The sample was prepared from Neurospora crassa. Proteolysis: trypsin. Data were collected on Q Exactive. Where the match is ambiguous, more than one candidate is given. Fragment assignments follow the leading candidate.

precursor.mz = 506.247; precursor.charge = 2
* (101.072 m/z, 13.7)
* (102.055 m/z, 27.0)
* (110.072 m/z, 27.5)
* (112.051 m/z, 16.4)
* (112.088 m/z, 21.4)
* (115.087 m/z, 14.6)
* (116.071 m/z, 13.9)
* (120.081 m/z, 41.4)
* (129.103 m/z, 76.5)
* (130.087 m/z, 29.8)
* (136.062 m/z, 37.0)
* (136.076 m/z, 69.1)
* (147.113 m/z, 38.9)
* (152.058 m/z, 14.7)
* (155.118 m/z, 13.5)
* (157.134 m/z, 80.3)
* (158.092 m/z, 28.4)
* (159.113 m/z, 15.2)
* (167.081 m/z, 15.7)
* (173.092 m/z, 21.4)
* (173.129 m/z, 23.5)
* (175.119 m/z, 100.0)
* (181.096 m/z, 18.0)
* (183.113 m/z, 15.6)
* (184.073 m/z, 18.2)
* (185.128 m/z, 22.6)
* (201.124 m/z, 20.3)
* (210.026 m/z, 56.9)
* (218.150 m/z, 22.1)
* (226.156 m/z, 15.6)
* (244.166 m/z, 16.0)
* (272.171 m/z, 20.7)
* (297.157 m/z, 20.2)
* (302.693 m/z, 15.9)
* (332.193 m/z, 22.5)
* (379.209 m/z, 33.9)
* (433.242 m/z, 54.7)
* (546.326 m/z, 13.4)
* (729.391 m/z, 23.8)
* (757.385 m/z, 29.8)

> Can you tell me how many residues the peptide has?
Residue count: 9.

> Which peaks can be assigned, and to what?
y1 = 147.113 | y2 = 218.150 | y3 = 332.193 | y4 = 433.242 | y5 = 546.326 | b2 = 185.128 | y1-H2O = 129.103 | y1-NH3 = 130.087 | y2-NH3 = 201.124 | y7-H3PO4 = 729.391 | a2 = 157.134

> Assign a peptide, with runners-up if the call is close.
ALS[+79.9663]NITNAK [99%]